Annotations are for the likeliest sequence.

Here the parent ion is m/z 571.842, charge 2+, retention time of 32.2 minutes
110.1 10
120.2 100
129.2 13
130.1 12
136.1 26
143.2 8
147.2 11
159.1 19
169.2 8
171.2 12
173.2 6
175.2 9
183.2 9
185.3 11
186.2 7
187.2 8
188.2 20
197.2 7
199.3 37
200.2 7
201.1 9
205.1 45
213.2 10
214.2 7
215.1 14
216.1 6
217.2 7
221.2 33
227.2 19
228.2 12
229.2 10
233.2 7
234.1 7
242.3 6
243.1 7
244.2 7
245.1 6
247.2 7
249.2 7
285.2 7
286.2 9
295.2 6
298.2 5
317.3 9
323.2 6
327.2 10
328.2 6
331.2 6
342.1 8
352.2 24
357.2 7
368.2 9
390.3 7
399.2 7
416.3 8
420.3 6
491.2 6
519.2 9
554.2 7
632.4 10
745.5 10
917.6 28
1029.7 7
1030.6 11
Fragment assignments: y1-H2O 129.2 | a2 143.2 | y1 147.2 | b2 171.2 | y2-H2O 242.3 | y2-NH3 243.1 | b3 285.2 | y3 317.3 | b4-H2O 368.2 | y4-NH3 399.2 | y4 416.3 | y10 1029.7
Sequence: IGNTDILVGIK
Estimated confidence: 0.90
Modifications: none
Cleavages seen: 6 of 10
Source protein: Ribosomal RNA-processing protein 42 (LOC411836, A0A7M7MNL6)
Position in protein: 53-63
Order not shown by the fragments: T4-L7, G9-I10

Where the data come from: Taxon: Apis mellifera. Enzymatic digestion was performed using trypsin. Peptides were fragmented with HCD and the spectra were recorded on Orbitrap Exploris 240. Fragment m/z values are accurate only to about 0.5.